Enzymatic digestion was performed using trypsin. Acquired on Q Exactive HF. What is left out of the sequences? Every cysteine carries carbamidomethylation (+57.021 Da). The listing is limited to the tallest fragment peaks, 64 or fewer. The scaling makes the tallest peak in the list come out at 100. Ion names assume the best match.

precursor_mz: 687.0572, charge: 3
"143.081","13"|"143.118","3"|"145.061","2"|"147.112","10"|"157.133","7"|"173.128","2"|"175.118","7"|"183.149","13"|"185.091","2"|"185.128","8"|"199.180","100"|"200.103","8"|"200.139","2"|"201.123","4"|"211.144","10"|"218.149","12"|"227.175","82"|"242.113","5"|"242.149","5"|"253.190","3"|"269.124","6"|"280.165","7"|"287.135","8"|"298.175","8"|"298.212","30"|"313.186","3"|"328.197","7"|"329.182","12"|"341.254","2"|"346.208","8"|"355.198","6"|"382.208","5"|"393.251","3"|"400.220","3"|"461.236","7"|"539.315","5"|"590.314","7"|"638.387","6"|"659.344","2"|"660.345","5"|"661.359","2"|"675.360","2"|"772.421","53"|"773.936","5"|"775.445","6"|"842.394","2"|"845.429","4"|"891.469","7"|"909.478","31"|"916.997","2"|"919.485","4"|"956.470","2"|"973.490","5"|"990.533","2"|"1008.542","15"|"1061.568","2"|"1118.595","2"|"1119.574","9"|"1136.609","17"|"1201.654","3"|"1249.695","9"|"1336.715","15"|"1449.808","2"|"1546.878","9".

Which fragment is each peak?
147.112 [y1], 218.149 [y2], 346.208 [y3], 461.236 [y4], 675.360 [y6], 772.421 [y7], 909.478 [y8], 1008.542 [y9], 1136.609 [y10], 1249.695 [y11], 1336.715 [y12], 1449.808 [y13], 1546.878 [y14], 773.936 [y14^2+], 916.997 [y18^2+], 227.175 [b2], 298.212 [b3], 200.139 [y2-H2O], 201.123 [y2-NH3], 328.197 [y3-H2O], 329.182 [y3-NH3], 891.469 [y8-H2O], 990.533 [y9-H2O], 1118.595 [y10-H2O], 1119.574 [y10-NH3], 660.345 [y12-NH3^2+], 199.180 [a2], 143.081 [AA internal], 145.061 [GS internal], 157.133 [LA-CO internal], 183.149 [PL-CO internal], 185.091 [SP internal], 185.128 [LA internal], 200.103 [QA internal], 211.144 [PL internal], 242.113 [GSP internal], 242.149 [IQ internal], 280.165 [SPL-H2O internal], 287.135 [AAGS internal], 298.175 [SPL internal], 313.186 [LAAG internal], 355.198 [GSPL internal], 539.315 [PLSIQ internal], 638.387 [PLSIQV internal]

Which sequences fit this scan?
  LLAAGSPLSIQVHPTIDQAK [99%]

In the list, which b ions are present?
b2 and b3.